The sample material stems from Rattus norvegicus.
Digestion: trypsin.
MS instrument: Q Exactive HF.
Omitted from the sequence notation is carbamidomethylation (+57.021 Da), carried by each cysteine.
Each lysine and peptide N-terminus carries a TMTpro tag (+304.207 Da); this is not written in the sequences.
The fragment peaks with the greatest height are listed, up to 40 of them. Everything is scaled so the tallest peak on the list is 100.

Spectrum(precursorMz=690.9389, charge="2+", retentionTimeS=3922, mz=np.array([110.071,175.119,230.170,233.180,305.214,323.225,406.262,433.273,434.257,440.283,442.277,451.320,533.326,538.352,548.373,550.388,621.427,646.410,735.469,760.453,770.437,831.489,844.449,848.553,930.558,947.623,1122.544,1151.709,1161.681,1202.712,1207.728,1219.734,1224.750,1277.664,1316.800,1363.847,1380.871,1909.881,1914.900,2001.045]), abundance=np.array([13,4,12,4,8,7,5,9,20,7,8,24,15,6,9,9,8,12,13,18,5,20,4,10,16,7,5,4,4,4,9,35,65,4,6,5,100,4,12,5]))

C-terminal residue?
K, that is, lysine.

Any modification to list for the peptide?
Negative.

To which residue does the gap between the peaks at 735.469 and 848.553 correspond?
It works out to 113.084, which fits leucine or isoleucine (L/I) (residue mass 113.084).

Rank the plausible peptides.
EVLNAVK 0.99

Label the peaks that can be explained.
1380.871 -> parent, 451.320 -> y1, 434.257 -> b1, 831.489 -> b5, 760.453 -> b4, 930.558 -> b6, 533.326 -> b2, 735.469 -> y4, 646.410 -> b3, 848.553 -> y5, 550.388 -> y2, 305.214 -> intact tag, 621.427 -> y3, 947.623 -> y6, 406.262 -> a1

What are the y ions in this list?
y1, y2, y3, y4, y5 and y6.

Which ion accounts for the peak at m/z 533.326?
m/z: 533.326 | Ion: b2 | Description: the first 2 residues (EV), charge 1+

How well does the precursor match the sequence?
The calculated m/z comes out at 690.9389, for an error of -0.1 ppm.